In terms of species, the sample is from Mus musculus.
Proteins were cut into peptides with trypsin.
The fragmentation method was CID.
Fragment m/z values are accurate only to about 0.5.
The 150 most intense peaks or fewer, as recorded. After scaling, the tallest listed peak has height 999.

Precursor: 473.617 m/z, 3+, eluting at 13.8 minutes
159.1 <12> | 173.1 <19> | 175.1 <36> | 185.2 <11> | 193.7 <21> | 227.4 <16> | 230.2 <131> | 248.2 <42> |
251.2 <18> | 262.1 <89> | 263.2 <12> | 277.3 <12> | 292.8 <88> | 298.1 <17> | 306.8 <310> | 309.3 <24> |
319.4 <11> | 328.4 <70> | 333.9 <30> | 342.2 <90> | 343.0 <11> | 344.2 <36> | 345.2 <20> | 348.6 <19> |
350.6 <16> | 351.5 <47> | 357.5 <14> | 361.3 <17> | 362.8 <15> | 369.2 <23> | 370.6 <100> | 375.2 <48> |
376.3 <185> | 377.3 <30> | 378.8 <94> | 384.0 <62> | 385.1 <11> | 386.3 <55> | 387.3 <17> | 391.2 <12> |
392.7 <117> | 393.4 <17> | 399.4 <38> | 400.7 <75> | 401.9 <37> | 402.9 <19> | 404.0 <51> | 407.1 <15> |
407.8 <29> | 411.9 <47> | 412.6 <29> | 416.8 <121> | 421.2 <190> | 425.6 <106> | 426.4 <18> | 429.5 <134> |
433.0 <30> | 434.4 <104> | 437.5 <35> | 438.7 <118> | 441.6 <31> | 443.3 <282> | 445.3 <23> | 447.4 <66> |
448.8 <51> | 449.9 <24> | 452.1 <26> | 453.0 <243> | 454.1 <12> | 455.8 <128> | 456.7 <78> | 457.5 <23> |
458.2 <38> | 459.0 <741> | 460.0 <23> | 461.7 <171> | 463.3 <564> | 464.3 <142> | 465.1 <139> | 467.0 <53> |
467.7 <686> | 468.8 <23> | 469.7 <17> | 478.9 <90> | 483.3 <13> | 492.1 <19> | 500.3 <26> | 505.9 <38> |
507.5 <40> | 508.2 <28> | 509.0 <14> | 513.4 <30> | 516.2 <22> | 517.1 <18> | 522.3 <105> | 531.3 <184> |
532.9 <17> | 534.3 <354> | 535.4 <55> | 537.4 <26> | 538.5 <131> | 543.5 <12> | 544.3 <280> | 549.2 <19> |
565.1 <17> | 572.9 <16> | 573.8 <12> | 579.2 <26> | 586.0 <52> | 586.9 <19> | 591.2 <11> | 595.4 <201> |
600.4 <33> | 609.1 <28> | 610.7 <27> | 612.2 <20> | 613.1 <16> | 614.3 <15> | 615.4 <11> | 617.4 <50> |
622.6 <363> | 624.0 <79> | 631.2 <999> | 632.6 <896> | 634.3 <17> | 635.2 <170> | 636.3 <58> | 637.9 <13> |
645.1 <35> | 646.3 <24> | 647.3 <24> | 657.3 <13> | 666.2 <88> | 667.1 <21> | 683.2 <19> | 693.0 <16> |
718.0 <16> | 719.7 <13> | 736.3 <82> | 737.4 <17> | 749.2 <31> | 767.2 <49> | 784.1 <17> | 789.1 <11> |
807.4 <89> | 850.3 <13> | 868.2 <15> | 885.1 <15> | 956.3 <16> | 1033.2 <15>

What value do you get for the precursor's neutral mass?
1417.829 Da, the result of (m/z minus 1.00728) times 3.

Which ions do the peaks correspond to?
y1 at 376.3 | y2 at 463.3 | y3 at 534.3 | y4 at 635.2 | y5 at 736.3 | y6 at 807.4 | b1 at 386.3 | b3^2 at 306.8 | b4^2 at 342.2 | b5^2 at 392.7 | b6^2 at 443.3 | b7^2 at 478.9 | b8^2 at 522.3 | y2-H2O at 445.3 | b3-NH3 at 595.4 | b6-H2O^2 at 434.4 | parent-H2O^3 at 467.7 | y1 isotope at 377.3 | b1 isotope at 387.3 | y2 isotope at 464.3 | y3 isotope at 535.4 | y4 isotope at 636.3 | y5 isotope at 737.4

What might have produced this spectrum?
(tmt)-RPEATTASK(tmt) (confident, 99%)

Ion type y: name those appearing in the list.
y1, y2, y3, y4, y5 and y6.

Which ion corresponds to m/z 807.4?
The peak at m/z 807.4 is the ion y6, which here means the last 6 residues (ATTASK), charge 1+.

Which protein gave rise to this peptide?
Alpha-taxilin (Txlna, Q6PAM1), residues 501 to 509.